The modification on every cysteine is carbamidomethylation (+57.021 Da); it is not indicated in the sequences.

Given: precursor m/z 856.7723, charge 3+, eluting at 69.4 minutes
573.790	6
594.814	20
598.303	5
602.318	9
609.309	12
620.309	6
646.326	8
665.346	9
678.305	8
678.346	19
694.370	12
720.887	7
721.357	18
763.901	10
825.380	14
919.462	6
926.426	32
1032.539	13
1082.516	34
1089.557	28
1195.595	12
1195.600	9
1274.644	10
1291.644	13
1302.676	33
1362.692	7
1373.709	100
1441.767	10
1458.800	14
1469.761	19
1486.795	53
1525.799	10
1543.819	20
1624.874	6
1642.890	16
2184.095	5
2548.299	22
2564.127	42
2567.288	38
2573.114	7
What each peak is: y5 = 678.31 | y6 = 825.38 | y7 = 926.43 | y9 = 1082.52 | y10 = 1195.60 | y10 2+ = 598.30 | b7 = 620.31 | b8 = 721.36 | b10 = 919.46 | b11 = 1032.54 | b12 = 1089.56 | b13 2+ = 594.81 | b14 = 1302.68 | b15 = 1373.71 | b16 = 1486.80 | b17 = 1543.82 | b18 = 1642.89 | b15-H2O 2+ = 678.35 | b16-NH3 = 1469.76 | b17-H2O = 1525.80 | b17-NH3 2+ = 763.90 | b18-H2O = 1624.87 | a16 = 1458.80
Top candidate: GVPAHASTPTLGVNAIGVTFECLEK
Confidence: firm, 99%
Formula: C113H182N30O36S
Precursor mass error: -4.0 ppm
Explained intensity: 68%
Bond coverage: 13 of 24
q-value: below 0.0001
Order taken from the database: G1-S7, P9-T10, E21-K25

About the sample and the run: Proteolysis was carried out with trypsin.